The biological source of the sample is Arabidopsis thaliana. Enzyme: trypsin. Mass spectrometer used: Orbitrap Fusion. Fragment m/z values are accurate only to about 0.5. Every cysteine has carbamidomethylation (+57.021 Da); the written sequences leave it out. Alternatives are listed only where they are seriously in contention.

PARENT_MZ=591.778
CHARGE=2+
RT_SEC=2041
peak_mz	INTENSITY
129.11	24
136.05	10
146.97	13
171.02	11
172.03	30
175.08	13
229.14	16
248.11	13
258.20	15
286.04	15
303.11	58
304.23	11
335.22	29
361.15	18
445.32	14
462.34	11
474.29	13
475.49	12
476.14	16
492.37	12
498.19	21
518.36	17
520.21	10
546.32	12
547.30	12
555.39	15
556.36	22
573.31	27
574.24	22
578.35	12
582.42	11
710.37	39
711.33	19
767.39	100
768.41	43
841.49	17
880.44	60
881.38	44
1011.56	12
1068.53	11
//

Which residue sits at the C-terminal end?
Lysine [K].

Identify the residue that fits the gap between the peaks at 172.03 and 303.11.
The gap equals 131.08 and corresponds to methionine (M), which has a residue mass of 131.04.

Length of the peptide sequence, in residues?
It has 11 residues.

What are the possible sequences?
NGMLGPDYSTK (confidence 0.99)

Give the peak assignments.
146.97 (y1 +K), 248.11 (y2 +T), 335.22 (y3 +S), 498.19 (y4 +Y), 710.37 (y6 +PD), 767.39 (y7 +G), 880.44 (y8 +L), 1011.56 (y9 +M), 1068.53 (y10 +G), 172.03 (b2 +NG), 303.11 (b3 +M), 129.11 (y1-H2O), 286.04 (b3-NH3), 136.05 (Y immonium), 711.33 (y6 M+1), 768.41 (y7 M+1)